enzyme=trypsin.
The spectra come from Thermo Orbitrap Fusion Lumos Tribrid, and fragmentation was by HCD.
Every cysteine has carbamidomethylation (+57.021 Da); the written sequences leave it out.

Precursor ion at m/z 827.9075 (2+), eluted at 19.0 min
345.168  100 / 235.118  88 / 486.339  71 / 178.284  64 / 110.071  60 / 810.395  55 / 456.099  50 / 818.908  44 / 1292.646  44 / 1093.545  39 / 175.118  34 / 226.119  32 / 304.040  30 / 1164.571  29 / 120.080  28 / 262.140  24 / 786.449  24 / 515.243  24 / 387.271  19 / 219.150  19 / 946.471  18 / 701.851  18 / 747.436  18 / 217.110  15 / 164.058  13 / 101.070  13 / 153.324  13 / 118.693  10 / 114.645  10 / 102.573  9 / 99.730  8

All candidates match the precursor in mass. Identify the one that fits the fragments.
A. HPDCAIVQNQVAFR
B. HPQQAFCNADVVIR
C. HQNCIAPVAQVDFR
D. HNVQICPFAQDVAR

B fits best. Count the b and y ions that match: 2 for A, 9 for B, 1 for C and 1 for D.

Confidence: 0.99
Ion assignments:
Imm-Q 101.070
Imm-H 110.071
Imm-F 120.080
y1 175.118
b2-H2O 217.110
internal-PQ 226.119
b2 235.118
b3-H2O 345.168
y3 387.271
y4 486.339
y12-H2O²⁺ 701.851
y7 786.449
p-H2O²⁺ 818.908
y8 946.471
y9 1093.545
y10 1164.571
y11 1292.646